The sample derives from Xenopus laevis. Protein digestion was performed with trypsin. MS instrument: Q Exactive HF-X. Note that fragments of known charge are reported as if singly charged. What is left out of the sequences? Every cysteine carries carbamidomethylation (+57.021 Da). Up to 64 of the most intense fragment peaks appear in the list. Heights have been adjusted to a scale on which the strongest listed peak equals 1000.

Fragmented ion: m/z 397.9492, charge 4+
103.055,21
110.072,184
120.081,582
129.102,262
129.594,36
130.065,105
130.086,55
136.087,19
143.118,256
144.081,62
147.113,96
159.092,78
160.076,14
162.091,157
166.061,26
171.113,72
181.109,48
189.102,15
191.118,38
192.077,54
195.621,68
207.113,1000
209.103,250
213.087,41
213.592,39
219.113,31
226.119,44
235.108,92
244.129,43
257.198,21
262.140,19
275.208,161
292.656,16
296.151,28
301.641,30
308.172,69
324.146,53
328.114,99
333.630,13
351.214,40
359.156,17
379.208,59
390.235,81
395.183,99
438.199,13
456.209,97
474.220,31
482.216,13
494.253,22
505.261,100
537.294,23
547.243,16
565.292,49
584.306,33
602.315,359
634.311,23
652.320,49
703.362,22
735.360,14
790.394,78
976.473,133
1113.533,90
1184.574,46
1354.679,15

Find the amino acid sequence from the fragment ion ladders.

The precursor has m/z 397.9492 and charge 4+, which gives a neutral mass of 1587.768 Da.

y series | from C-terminus | start H2O + H+ (19.018):
y1 147.113: +128.095 = K
y2 275.208: +128.095 = K
y3 390.235: +115.027 = D
y4 505.261: +115.026 = D
y5 602.315: +97.054 = P
y6 703.362: +101.047 = T
y7 790.394: +87.032 = S
y8 976.473: +186.079 = W
y9 1113.533: +137.060 = H
y10 1184.574: +71.041 = A
y12 1354.679: +170.105 = perhaps A + V, or G + L/I (order unknown)
Step from the last y ion to MH+: 234.10 = perhaps A + Y, or F + S, or H + P (order unknown)

Putting the steps together: [234.10][170.105]AHWSTPDDKK. This is not a full sequence.

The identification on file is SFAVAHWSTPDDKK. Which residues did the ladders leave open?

Gap 234.10 -> SF (234.100)
Gap 170.105 -> AV (170.106)
Total: 1587.768 Da calculated, 1587.768 Da from the precursor.

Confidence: firm, 99%
Peak labels: immonium H 110.072, immonium F 120.081, y1-H2O 129.102, y2-NH3++ 129.594, y1-NH3 130.086, int AV-CO 143.118, y1 147.113, immonium W 159.092, int AV 171.113, int AH-CO 181.109, int FA-CO 191.118, y3++ 195.621, a2 207.113, int AH 209.103, int PD 213.087, int FA 219.113, b2 235.108, y4-H2O++ 244.129, y2-H2O 257.198, y2 275.208, y5-H2O++ 292.656, int HW-CO 296.151, int VAH 308.172, int HW 324.146, int PDD 328.114, int DDK 359.156, int AVAH 379.208, y3 390.235, int AHW 395.183, int PDDK 456.209, int AHWS 482.216, int VAHW 494.253, y4 505.261, y5-H2O 584.306, y5 602.315, y6 703.362, y7 790.394, y8 976.473, y9 1113.533, y10 1184.574, y12 1354.679